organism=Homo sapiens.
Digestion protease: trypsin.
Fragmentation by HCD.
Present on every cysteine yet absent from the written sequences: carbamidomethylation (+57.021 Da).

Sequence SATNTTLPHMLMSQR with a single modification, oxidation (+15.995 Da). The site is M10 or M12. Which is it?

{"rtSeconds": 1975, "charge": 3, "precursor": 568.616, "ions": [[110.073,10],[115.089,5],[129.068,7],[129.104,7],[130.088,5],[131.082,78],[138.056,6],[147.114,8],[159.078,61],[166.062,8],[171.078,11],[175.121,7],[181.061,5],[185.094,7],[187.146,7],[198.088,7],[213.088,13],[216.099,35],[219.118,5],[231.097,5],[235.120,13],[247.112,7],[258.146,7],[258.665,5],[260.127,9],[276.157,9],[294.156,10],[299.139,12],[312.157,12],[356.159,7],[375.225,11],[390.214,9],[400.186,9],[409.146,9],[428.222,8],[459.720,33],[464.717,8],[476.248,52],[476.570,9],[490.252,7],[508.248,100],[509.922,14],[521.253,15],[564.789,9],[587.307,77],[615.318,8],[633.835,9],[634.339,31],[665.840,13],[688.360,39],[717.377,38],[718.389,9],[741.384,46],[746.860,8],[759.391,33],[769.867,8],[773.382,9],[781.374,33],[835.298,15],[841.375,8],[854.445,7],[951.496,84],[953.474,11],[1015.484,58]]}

For y4 at 521.253 and y5 at 634.339, M10 gives a match and placement on M12 gives none. The modification is on M10: SATNTTLPHM(+15.99)LMSQR.

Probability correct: 99%
Peaks accounted for: 110.073 (H immonium), 131.082 (a2), 159.078 (b2), 175.121 (y1), 260.127 (b3), 356.159 (b4-H2O), 390.214 (y3), 459.720 (y7²⁺), 476.248 (y8-CH4SO²⁺), 508.248 (y8²⁺), 521.253 (y4), 564.789 (y9²⁺), 615.318 (y10²⁺), 633.835 (y11-CH4SO²⁺), 634.339 (y5), 665.840 (y11²⁺), 717.377 (y6-CH4SO), 741.384 (y13-CH4SO²⁺), 773.382 (y13²⁺), 781.374 (y6), 951.496 (y8-CH4SO), 1015.484 (y8)